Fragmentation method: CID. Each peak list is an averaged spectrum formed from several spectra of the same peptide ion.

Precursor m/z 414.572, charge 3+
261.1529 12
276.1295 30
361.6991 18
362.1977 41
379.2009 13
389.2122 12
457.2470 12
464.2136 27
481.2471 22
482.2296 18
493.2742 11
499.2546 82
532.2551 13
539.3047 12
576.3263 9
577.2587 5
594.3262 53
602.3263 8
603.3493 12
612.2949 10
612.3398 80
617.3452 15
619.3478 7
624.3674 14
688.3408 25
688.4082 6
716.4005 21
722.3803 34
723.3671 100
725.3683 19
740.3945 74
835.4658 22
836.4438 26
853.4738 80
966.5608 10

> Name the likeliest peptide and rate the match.
FQILQIHTNK
Match confidence: firm, 99%

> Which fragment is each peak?
261.1529 [y2], 362.1977 [y3], 499.2546 [y4], 612.3398 [y5], 740.3945 [y6], 853.4738 [y7], 966.5608 [y8], 276.1295 [b2], 389.2122 [b3], 481.2471 [y4-H2O], 482.2296 [y4-NH3], 594.3262 [y5-H2O], 722.3803 [y6-H2O], 723.3671 [y6-NH3], 361.6991 [y6-H2O++], 835.4658 [y7-H2O], 836.4438 [y7-NH3], 379.2009 [int QIH]

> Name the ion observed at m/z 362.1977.
Peak at m/z 362.1977, assigned y3: the last 3 residues (TNK), charge 1+.

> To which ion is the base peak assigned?
The signal at m/z 723.3671 corresponds to y6-NH3, namely the last 6 residues (QIHTNK), charge 1+ after loss of ammonia.

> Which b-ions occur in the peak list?
b2 and b3.